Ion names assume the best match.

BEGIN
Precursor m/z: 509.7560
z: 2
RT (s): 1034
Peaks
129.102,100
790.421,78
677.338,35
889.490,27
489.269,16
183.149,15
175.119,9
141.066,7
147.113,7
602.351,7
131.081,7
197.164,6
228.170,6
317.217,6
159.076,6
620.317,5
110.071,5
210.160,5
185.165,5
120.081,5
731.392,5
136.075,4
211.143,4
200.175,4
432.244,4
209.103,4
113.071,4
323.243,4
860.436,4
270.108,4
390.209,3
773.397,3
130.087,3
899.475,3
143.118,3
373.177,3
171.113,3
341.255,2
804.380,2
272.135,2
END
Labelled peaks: 147.113 -> y(1), 317.217 -> y(3), 432.244 -> y(4), 489.269 -> y(5), 602.351 -> y(6), 731.392 -> y(7), 860.436 -> y(8), 159.076 -> b(2), 129.102 -> y(1)-H2O, 130.087 -> y(1)-NH3, 141.066 -> b(2)-H2O, 270.108 -> b(3)-H2O, 131.081 -> a(2)
Sequence: GTEELGN[Deamidated]GLK
Posterior probability: 99%
Other candidates: none close
Modified residues: deamidation on N7; Calculated monoisotopic mass: 1017.4979 Da; Order not fixed by the main ion series: G1-T2, G8-L9

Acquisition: Sample conditions: organism: human gut metagenome; material: feces (ex vivo cultured gut microbiota). The enzyme used for digestion was trypsin. MS/MS on Orbitrap Exploris 480, fragmentation by HCD.